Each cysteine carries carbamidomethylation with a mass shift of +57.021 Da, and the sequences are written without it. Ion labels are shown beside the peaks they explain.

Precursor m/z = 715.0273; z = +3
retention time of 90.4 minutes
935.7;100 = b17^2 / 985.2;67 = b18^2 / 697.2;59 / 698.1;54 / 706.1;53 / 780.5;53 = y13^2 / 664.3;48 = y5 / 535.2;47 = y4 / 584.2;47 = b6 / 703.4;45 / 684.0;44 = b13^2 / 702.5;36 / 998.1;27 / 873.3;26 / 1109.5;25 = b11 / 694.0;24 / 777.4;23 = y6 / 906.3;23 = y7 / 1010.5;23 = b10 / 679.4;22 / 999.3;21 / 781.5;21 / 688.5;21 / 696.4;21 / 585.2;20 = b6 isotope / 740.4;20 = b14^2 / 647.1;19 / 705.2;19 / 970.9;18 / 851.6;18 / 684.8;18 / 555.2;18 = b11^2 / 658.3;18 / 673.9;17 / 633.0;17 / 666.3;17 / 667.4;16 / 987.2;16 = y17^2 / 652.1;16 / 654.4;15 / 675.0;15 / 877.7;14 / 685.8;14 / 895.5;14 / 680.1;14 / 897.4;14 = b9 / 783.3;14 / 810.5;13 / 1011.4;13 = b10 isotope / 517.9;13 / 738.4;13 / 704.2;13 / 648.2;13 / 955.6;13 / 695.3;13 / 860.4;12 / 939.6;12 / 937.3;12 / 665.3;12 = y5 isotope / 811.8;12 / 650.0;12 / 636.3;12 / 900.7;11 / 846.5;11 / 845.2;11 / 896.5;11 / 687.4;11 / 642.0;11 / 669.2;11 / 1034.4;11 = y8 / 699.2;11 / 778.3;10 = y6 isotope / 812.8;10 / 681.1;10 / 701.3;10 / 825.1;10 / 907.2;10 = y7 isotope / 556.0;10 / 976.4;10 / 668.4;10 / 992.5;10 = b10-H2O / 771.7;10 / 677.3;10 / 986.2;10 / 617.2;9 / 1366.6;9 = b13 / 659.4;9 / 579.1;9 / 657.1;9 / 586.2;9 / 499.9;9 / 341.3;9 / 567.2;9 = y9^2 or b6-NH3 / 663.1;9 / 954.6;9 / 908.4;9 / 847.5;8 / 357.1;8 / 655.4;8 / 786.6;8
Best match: VAVEGQPESIVQEIENM[Oxidation]VR
Confidence: firm
Chemical formula: C90H151N25O33S; Monoisotopic mass: 2142.0627 Da; Error: -1.2 ppm; Matched intensity: 36%; Cleavages seen: 11 of 18; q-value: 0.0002; Measured neutral mass: 2142.060 Da

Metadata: Proteins were proteolysed with trypsin. The experiment used CID for fragmentation. Fragment tolerance: 0.5 m/z.